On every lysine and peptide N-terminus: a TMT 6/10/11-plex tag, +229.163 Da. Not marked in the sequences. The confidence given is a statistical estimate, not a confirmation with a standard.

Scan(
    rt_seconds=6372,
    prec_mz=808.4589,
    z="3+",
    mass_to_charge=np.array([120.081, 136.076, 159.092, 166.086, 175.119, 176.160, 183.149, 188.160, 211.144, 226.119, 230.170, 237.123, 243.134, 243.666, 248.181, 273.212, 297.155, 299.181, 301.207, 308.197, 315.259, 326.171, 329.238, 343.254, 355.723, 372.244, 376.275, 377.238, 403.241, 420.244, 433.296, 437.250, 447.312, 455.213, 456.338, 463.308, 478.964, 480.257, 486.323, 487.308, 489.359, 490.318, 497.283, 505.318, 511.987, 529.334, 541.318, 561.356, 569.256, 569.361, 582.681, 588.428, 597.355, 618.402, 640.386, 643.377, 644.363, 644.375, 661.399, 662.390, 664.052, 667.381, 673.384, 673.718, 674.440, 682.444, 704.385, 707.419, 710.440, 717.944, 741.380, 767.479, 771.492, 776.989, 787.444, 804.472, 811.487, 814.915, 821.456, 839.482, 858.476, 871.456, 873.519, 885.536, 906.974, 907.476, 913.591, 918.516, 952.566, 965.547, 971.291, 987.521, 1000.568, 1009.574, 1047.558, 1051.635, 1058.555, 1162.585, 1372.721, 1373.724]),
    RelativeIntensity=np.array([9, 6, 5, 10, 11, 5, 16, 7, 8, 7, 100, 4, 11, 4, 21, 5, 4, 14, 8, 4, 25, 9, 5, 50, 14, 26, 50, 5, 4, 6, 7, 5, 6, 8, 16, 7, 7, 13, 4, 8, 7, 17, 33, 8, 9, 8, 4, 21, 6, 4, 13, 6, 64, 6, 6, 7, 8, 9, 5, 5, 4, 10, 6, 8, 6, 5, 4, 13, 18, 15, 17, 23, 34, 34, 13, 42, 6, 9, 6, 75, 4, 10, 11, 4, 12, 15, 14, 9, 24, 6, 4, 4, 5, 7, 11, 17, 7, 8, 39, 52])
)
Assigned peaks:
y1 175.119
tag ion 230.170
a1 273.212
int. APQ 297.155
b1 301.207
int. PPL 308.197
int. PLD 326.171
b2 372.244
int. PLDE 455.213
y4-NH3 480.257
y4 497.283
int. PLDEN 569.256
a4 569.361
b4 597.355
a5 682.444
y6 707.419
b5 710.440
y7-NH3 787.444
y7 804.472
a6 811.487
b6 839.482
y8 918.516
b7 952.566
y9 1047.558
b8 1051.635
y10 1162.585
y12 1372.721
y12 13C 1373.724
Rank 1: AAPQLEIVPLDENPPLPPQR
Probability correct: 90%
Share of listed intensity explained: 45%
Organism: Drosophila melanogaster
Neutral mass: 2422.355 Da
Likely co-fragmented peptide: ISDLEAEAMLSNVTEQSK/3 at m/z 808.43, with y1 376.275, y2 463.308, y5 821.456, b6 858.476, b7 987.521, b8 1058.555

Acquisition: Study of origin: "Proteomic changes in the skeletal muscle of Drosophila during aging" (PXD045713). organism=Drosophila melanogaster. Sample details: run type: fraction series; strain: w1118; material: thorax (skeletal muscle), male; mixed conditions: age 1 week and 8 weeks; fraction: 12. Digest: trypsin. MS2 spectra: HCD, acquired on Orbitrap Fusion.